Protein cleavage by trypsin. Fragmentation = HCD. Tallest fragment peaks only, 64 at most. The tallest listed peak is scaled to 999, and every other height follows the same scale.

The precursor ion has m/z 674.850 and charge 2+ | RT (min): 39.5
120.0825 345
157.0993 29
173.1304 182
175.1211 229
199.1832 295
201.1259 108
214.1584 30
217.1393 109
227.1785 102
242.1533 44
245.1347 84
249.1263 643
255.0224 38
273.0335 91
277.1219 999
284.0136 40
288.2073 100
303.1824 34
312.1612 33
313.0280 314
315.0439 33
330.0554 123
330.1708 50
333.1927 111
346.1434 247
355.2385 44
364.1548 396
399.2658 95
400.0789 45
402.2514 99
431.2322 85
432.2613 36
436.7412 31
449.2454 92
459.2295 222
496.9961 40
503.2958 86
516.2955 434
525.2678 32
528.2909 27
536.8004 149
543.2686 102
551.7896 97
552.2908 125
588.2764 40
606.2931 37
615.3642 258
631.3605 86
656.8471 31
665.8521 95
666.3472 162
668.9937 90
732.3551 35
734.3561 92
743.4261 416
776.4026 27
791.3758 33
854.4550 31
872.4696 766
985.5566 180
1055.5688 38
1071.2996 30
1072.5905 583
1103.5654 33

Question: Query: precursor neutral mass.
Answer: 1347.685 Da = 2 × (m/z − 1.00728).

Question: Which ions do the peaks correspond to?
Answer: y1 +R (175.1211), y2 +L (288.2073), y3 +N (402.2514), y4 +N (516.2955), y5 +V (615.3642), y6 +Q (743.4261), y7 +E (872.4696), y7²⁺ (436.7412), y8 +I (985.5566), y9 +S (1072.5905), y9²⁺ (536.8004), b2 +FE (277.1219), b3 +S (364.1548), y7-H2O (854.4550), y9-NH3 (1055.5688), b3-H2O (346.1434), b4-H2O (459.2295), b5-H2O (588.2764), a2 (249.1263), precursor-H2O²⁺ (665.8521), precursor-NH3²⁺ (666.3472), internal SI-CO (173.1304), internal SI (201.1259), internal ESI-H2O (312.1612), internal ESI (330.1708), Imm-F (120.0825)

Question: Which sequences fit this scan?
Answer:
#1 FESIEQVNNLR (prob. 0.99)

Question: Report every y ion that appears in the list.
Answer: y1, y2, y3, y4, y5, y6, y7, y8 and y9.

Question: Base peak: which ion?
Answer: That peak, m/z 277.1219, is b2: the first 2 residues (FE), charge 1+.

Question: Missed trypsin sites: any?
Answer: Missed cleavages: none.